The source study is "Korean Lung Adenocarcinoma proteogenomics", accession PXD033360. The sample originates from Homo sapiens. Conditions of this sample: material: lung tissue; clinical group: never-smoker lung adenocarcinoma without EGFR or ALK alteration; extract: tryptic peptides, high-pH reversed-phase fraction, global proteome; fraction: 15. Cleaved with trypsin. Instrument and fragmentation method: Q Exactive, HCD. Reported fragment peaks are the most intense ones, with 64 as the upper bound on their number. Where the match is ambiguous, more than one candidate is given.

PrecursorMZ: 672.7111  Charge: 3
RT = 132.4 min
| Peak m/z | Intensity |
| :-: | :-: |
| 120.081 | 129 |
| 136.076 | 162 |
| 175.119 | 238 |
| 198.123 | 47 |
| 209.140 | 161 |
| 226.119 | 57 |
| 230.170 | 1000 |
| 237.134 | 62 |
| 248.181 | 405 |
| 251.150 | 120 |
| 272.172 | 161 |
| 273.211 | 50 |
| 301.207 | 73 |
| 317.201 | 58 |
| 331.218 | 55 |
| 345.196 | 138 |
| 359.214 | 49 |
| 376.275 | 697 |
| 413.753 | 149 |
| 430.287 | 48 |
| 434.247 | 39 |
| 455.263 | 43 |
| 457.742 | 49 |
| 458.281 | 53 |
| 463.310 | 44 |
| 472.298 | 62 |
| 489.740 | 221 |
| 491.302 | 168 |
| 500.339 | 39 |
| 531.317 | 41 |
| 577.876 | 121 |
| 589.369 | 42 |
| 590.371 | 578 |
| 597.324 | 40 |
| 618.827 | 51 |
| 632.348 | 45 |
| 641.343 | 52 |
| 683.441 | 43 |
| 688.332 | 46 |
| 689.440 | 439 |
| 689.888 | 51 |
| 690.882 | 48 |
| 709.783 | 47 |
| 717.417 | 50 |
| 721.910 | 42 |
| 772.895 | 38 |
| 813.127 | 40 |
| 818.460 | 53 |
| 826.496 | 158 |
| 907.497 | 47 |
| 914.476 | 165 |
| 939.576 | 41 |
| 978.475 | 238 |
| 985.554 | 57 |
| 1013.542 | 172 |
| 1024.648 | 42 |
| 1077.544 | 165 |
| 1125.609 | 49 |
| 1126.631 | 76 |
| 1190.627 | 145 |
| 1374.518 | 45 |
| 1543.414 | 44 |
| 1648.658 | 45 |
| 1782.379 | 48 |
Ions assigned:
ion	m/z
whole tag	230.170
a1	317.201
b1	345.196
y1	376.275
y5++	413.753
a2	430.287
b2	458.281
y2	491.302
y3	590.371
y4	689.440
y5	826.496
b7-CH4SO	914.476
y6	939.576
b7	978.475
b8-CH4SO	1013.542
b8	1077.544
b9-CH4SO	1126.631
b9	1190.627
First choice: (tmt)-DIM(ox)TTNGVIHVVDK(tmt)
Certainty: 99%
Chemical formula: C82[13C]8H152N20[15N]2O27S
Error: -0.6 ppm
Intensity explained: 56%
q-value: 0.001
Protein: Periostin (POSTN, Q15063)
Residues: 613-626
Protein's organism: Homo sapiens
Neutral mass: 2015.111 Da
Specificity: one end was not made by the enzyme